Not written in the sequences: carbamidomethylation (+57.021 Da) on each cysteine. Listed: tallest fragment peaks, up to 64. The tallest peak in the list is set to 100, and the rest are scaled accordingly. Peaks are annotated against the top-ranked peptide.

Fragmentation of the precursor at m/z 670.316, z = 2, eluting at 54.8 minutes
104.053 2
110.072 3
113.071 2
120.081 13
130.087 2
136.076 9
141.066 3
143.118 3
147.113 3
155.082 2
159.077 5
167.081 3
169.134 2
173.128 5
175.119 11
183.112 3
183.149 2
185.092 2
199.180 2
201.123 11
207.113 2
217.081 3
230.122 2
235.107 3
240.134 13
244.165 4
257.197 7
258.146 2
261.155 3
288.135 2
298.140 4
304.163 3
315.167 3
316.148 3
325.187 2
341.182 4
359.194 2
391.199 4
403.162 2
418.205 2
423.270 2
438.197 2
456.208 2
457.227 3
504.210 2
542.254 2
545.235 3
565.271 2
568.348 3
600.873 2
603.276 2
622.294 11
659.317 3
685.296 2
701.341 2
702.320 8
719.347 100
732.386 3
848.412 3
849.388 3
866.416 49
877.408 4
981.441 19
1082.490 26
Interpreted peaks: 175.119 [y1] | 304.163 [y2] | 418.205 [y3] | 565.271 [y4] | 622.294 [y5] | 719.347 [y6] | 866.416 [y7] | 981.441 [y8] | 1082.490 [y9] | 159.077 [b2] | 258.146 [b3] | 359.194 [b4] | 701.341 [y6-H2O] | 702.320 [y6-NH3] | 848.412 [y7-H2O] | 849.388 [y7-NH3] | 141.066 [b2-H2O] | 240.134 [b3-H2O] | 341.182 [b4-H2O] | 456.208 [b5-H2O] | 603.276 [b6-H2O] | 155.082 [internal PG] | 173.128 [internal TV-CO] | 183.112 [internal TV-H2O] | 201.123 [internal TV] | 217.081 [internal TD] | 298.140 [internal VTD-H2O] | 316.148 [internal VTD] | 545.235 [internal PGFNE] | 120.081 [imm(F)]
Sequences that fit:
1) GTVTDFPGFNER (0.99)
PTMs: none; Chemical formula: C59H86N16O20; Calculated monoisotopic mass: 1338.6204 Da; Cleavages seen: 10 of 11; Precursor neutral mass: 1338.617 Da; Order not fixed by the main ion series: G1-T2

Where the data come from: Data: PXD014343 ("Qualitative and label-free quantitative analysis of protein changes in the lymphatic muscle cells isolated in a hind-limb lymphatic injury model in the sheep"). Sample source (organism): Ovis aries. Recorded for this sample: material: primary lymphatic muscle cells (cultured); medium: DMEM high glucose with 10% fetal bovine serum; pooling: cells pooled from three sheep by leg of origin. Proteolysis: trypsin. Instrument of acquisition: Q Exactive.